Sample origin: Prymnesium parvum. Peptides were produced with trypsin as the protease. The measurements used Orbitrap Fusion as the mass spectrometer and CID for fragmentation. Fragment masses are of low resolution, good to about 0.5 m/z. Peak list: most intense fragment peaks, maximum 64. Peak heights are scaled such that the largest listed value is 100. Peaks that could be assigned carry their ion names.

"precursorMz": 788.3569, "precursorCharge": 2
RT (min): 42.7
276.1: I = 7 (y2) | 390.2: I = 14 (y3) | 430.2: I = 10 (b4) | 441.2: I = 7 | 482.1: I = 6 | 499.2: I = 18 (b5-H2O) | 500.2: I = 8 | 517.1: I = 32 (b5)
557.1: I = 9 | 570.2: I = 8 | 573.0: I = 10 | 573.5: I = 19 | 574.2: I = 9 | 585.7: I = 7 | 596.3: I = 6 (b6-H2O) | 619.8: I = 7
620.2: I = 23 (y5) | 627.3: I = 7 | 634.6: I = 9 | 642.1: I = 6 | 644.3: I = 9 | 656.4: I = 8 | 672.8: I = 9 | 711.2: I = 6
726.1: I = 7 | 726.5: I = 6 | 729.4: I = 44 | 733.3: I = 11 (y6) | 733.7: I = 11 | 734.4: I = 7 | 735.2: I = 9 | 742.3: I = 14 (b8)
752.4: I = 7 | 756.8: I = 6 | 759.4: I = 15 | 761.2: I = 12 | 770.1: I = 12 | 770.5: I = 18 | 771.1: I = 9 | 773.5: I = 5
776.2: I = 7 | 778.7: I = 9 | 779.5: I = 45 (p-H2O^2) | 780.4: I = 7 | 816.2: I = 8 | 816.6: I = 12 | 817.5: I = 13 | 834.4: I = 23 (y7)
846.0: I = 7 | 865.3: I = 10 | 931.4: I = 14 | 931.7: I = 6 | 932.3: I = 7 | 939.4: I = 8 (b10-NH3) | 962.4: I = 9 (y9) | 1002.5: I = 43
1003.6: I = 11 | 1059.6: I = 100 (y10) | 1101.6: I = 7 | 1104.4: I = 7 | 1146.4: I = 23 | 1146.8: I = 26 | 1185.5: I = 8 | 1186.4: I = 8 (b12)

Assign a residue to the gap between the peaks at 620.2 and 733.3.
Subtraction gives 113.1, which matches the residue mass of leucine or isoleucine (L/I) (113.1).

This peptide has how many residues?
15 residues in total.

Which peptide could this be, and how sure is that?
DGEQSPGATLTENEK - 0.99

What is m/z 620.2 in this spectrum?
The peak at m/z 620.2 is the ion y5, which here means the last 5 residues (TENEK), charge 1+.